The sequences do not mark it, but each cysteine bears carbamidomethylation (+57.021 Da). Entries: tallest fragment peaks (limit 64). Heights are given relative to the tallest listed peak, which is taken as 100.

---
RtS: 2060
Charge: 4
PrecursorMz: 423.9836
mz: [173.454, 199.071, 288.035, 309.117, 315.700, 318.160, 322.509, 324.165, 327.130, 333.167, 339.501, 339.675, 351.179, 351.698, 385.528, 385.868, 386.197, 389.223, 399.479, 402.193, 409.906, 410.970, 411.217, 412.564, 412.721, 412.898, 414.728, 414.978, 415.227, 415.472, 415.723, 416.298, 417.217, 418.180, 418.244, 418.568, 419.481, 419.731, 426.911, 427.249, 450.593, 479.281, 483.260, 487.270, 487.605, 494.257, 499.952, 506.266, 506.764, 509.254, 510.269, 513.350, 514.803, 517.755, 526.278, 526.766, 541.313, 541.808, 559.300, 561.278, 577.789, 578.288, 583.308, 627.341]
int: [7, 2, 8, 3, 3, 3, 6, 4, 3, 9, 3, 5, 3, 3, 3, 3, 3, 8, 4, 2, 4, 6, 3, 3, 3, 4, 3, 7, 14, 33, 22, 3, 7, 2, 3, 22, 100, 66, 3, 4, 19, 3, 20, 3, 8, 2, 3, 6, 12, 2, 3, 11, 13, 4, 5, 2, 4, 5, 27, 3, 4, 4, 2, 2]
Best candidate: QSQALHATSQQPLRK
ID confidence: 99%
Chemical formula: C71H121N25O23
Calculated monoisotopic mass: 1691.9067 Da
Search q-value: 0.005
Protein match: Septin-8 (Septin8, Q8CHH9)
Precursor neutral mass: 1691.905 Da
Residues the ladder does not order: Q1-Q3, T8-Q10, L13-K15
Annotation:
419.481: parent-H2O++++
419.731: parent-NH3++++
450.593: y12+++
514.803: y9++
513.350: y4+
333.167: b6++
389.223: y10+++
517.755: b10-H2O++
427.249: y11+++ isotope
324.165: b6-H2O++
426.911: y11+++
327.130: b3-NH3+
510.269: b5-H2O+
479.281: y8++
416.298: y3+
199.071: b2-NH3+
526.766: b10++

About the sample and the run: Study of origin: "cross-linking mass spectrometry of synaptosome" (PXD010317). The origin of the sample is Mus musculus. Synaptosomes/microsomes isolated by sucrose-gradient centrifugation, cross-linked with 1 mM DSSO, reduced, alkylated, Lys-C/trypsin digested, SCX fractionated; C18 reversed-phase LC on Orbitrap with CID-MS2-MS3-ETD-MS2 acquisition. Experimental condition: run type: fraction series; strain: C57BL/6; material: hippocampus; extract: synaptosome fraction; treatment: DSSO cross-linking; fraction: SCX fraction 19. Digest: trypsin. Instrument = LTQ Orbitrap Elite; fragmentation = CID.